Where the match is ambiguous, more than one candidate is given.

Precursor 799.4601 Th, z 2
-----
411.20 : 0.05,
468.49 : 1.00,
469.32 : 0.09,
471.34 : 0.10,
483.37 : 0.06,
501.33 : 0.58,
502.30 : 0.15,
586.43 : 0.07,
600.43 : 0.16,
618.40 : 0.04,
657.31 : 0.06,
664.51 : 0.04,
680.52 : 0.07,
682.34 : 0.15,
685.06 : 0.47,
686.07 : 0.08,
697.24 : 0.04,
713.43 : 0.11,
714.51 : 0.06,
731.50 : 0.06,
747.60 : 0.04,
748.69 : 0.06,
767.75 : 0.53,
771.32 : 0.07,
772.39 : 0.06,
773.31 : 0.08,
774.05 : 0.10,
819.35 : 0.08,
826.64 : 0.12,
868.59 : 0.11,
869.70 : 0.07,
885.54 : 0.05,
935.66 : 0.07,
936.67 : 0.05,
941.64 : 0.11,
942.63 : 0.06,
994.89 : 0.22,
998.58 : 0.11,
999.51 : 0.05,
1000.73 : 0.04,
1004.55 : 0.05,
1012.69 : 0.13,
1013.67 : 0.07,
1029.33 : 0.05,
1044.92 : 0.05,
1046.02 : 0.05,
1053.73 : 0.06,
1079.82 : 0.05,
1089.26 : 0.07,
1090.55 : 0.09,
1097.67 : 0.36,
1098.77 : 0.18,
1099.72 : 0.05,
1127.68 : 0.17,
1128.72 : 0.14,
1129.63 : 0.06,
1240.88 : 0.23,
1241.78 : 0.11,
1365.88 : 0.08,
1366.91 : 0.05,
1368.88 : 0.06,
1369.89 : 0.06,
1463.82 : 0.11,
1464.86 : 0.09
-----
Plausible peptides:
#1 TQKLDADLLVPASVK [0.99]
PTMs: none | Chemical formula: C71H124N18O23 | Calculated mass: 1596.9087 Da | Error: -1.9 ppm | Share of listed intensity explained: 49% | Cleavages seen: 9 of 14 | Protein's organism: Homo sapiens | Measured neutral mass: 1596.906 Da
Assignments: 471.34: b4; 483.37: y5-H2O; 501.33: y5; 502.30: y5 isotope; 586.43: b5; 600.43: y6; 657.31: b6; 685.06: y13 2+; 713.43: y7; 714.51: y7 isotope; 772.39: b7; 826.64: y8; 885.54: b8; 941.64: y9; 942.63: y9 isotope; 998.58: b9; 999.51: b9 isotope; 1012.69: y10; 1013.67: y10 isotope; 1097.67: b10; 1098.77: b10 isotope; 1127.68: y11; 1128.72: y11 isotope; 1240.88: y12; 1241.78: y12 isotope; 1368.88: y13; 1369.89: y13 isotope

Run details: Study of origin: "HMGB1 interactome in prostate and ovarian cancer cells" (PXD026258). The specimen is from Homo sapiens. Sample details: material: cancer cells. The proteins were cleaved with trypsin. Acquired on LTQ Orbitrap Velos with CID. MS2 resolution: low (0.5 m/z tolerance).